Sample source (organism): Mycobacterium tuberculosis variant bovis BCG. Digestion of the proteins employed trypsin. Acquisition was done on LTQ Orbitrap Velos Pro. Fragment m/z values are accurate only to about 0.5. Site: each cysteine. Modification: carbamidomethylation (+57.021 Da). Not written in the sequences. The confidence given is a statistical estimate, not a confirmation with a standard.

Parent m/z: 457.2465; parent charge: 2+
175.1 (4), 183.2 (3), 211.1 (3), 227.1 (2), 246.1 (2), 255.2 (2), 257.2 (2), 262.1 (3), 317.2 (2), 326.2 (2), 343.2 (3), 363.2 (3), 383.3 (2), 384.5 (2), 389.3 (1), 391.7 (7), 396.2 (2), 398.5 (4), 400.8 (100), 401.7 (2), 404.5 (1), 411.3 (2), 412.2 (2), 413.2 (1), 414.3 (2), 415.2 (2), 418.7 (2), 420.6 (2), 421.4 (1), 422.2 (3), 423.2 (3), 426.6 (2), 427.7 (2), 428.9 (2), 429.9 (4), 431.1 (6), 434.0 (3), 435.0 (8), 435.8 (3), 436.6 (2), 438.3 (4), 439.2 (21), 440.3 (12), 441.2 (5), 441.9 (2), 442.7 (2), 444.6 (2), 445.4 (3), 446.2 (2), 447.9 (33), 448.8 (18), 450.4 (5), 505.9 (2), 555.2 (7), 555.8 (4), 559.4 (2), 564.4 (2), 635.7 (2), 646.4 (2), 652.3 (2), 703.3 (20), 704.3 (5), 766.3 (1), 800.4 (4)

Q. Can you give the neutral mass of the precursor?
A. Subtract 1.00728 from the m/z and multiply the result by 2: 912.478 Da.

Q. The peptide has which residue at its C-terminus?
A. Arginine (R)

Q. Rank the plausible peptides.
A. LPGSQNAAR [secure, 99%]

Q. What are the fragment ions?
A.
y1: 175.1
a2: 183.2
b2: 211.1
y8^2: 400.8
prec-H2O^2: 447.9
y7: 703.3
y7+i: 704.3
y8: 800.4

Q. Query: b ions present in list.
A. b2.

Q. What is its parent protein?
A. Probable doxorubicin resistance ABC transporter permease protein DrrC (drrC, P9WG21), residues 16 to 24.

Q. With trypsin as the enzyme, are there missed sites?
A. It has none.

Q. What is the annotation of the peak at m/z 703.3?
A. Peak at m/z 703.3, assigned y7: the last 7 residues (GSQNAAR), charge 1+.